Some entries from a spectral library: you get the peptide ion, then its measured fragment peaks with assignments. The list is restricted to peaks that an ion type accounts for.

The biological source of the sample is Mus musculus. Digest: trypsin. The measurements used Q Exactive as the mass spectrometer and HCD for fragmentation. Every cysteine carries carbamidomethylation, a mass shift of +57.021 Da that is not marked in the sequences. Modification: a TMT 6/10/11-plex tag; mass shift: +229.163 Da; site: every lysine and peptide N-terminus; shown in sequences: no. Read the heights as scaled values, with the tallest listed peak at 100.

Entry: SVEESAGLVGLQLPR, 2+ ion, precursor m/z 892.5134
pk 158.09 8 [y1-17]
pk 175.12 19 [y1]
pk 183.15 9 [internal LP-28]
pk 211.14 7 [internal LP]
pk 230.17 100 [cleaved tag]
pk 255.15 31 [y2-17]
pk 272.17 22 [y2]
pk 289.21 21 [a1]
pk 299.17 7 [internal GLQ]
pk 317.20 48 [b1]
pk 388.28 18 [a2]
pk 416.27 25 [b2]
pk 517.32 9 [a3]
pk 545.31 33 [b3]
pk 646.36 9 [a4]
pk 674.36 19 [b4]
pk 683.42 11 [y6]
pk 761.39 11 [b5]
pk 832.43 9 [b6]
pk 889.45 32 [b7]
pk 952.60 10 [y9]
pk 953.60 10 [y9 isotope]
pk 1002.53 19 [b8]
pk 1101.60 8 [b9]
pk 1110.67 14 [y11]
pk 1111.67 16 [y11 isotope]
pk 1239.70 9 [y12]
pk 1240.71 10 [y12 isotope]
pk 1368.75 7 [y13]
pk 1369.75 11 [y13 isotope]
How sure: 99%